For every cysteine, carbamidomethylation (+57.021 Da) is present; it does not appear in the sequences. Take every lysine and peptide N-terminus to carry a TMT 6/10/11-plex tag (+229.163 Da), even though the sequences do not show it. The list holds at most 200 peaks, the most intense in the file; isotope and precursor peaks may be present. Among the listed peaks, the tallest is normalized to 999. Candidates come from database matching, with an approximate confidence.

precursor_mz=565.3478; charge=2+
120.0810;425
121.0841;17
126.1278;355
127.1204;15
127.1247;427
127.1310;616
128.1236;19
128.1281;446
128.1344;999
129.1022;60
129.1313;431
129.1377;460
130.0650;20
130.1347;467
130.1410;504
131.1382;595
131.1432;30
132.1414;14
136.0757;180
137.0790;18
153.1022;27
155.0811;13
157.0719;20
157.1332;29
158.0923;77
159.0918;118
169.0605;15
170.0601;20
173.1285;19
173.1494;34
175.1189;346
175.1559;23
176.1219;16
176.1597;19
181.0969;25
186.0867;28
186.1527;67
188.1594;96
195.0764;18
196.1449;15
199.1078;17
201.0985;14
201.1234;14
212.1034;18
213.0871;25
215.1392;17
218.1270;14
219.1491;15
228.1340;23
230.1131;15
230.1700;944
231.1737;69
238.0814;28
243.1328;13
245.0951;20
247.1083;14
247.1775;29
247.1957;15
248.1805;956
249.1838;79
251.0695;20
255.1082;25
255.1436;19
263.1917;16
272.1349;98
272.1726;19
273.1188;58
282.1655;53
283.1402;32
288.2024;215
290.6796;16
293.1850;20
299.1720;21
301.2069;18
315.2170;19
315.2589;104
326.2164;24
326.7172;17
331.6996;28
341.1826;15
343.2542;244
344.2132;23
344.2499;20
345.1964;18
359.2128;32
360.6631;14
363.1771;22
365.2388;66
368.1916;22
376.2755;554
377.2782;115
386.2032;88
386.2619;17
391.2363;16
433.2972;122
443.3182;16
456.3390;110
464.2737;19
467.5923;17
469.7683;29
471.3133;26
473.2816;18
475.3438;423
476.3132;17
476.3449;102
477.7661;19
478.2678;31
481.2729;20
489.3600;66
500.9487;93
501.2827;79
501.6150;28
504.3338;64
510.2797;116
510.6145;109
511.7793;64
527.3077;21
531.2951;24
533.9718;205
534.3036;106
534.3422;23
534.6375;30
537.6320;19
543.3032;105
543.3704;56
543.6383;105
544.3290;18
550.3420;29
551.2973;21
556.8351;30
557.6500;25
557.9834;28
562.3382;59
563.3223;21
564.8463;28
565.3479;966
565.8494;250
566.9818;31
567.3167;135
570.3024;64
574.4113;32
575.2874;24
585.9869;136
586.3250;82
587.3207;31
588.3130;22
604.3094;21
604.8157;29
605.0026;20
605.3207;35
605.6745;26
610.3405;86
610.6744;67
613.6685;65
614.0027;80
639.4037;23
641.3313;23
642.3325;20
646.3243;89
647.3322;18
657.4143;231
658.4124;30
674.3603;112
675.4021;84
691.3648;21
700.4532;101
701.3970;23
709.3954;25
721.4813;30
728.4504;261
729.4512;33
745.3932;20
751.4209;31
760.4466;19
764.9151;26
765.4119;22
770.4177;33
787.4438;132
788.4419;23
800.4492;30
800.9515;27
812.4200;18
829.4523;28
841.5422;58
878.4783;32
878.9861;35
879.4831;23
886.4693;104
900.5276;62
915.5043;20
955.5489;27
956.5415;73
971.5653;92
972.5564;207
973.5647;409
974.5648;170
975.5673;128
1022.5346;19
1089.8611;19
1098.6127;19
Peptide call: LLSNAINR
Probability correct: 0.99
Monoisotopic mass: 1128.6818 Da; Error: -0.7 ppm; Matched intensity: 51%; Backbone bonds with an ion: 7 of 7; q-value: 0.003; Protein's organism: Homo sapiens; Precursor neutral mass: 1128.681 Da
Fragment ions:
y(1)	175.1189
y(4)	473.2816
y(5)	587.3207
y(6)	674.3603
y(7)	787.4438
b(1)	343.2542
b(2)	456.3390
b(3)	543.3704
b(4)	657.4143
b(5)	728.4504
b(6)	841.5422
y(1)-NH3	158.0923
y(2)-NH3	272.1349
y(5)-NH3	570.3024
y(7)-NH3	770.4177
b(4)-H2O	639.4037
a(1)	315.2589
a(5)	700.4532
p-NH3++	556.8351
p++	565.3479
tag ion	230.1700
reporter	126.1278
reporter	127.1204
reporter	127.1247
reporter	127.1310
reporter	128.1236
reporter	128.1281
reporter	128.1344
reporter	129.1313
reporter	129.1377
reporter	130.1347
reporter	130.1410
reporter	131.1382
reporter	131.1432
reporter iso1	132.1414
y(1) iso1	176.1219
tag ion iso1	231.1737
p++ iso1	565.8494
b(4) iso1	658.4124
b(5) iso1	729.4512
y(7) iso1	788.4419

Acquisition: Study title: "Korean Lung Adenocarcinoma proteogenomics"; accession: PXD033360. The sample derives from Homo sapiens. Recorded for this sample: material: lung tissue; clinical group: never-smoker lung adenocarcinoma without EGFR or ALK alteration; extract: tryptic peptides, high-pH reversed-phase fraction, global proteome; fraction: 19. The enzyme used for digestion was trypsin. Tandem mass spectra were obtained on Q Exactive by means of HCD fragmentation.